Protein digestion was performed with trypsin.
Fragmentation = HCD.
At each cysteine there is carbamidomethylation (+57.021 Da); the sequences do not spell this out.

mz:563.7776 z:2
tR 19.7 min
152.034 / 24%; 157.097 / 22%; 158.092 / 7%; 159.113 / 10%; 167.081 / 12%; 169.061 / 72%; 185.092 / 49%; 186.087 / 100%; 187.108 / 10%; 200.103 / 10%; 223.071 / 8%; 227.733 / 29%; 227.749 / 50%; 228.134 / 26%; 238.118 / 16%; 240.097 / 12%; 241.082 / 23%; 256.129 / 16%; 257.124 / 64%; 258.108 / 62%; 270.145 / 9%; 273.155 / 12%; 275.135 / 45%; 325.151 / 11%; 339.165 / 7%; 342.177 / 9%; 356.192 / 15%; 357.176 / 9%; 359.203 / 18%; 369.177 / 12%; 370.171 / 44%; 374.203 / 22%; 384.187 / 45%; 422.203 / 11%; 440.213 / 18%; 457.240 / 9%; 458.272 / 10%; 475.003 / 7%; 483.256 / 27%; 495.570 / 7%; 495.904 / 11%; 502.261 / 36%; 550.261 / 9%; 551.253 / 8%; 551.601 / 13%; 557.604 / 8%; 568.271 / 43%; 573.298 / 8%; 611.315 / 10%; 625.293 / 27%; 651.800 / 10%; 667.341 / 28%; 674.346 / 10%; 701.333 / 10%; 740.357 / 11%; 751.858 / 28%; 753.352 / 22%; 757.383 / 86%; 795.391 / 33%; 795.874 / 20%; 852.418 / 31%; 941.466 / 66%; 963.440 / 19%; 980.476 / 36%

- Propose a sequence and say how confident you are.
  GQPSPSAQVQQ [0.99]

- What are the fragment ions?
  186.087 is b2, 757.383 is y7, 169.061 is b2-NH3, 941.466 is y9, 257.124 is y2-H2O, 258.108 is y2-NH3, 185.092 is internal PS, 384.187 is internal PSAQ, 275.135 is y2, 370.171 is b4, 568.271 is internal PSPSAQ, 980.476 is b10, 502.261 is y4, 852.418 is b9, 625.293 is b7, 483.256 is internal PSAQV, 228.134 is internal QV, 157.097 is internal PS-CO, 374.203 is y3, 753.352 is b8, 440.213 is internal PSPSA, 238.118 is internal PSA-H2O, 256.129 is internal PSA, 356.192 is y3-H2O, 167.081 is internal PS-H2O, 369.177 is internal PSPS, 740.357 is y7-NH3, 611.315 is internal PSAQVQ, 200.103 is internal AQ, 342.177 is a4, 357.176 is y3-NH3, 573.298 is y5, 158.092 is a2
Looks chimeric with: VSTVTTHSSDSEVPSR, charge 3, m/z 563.61; its peaks: 187.108 is b2, 359.203 is y3, 458.272 is y4, 674.346 is y6, 963.440 is y9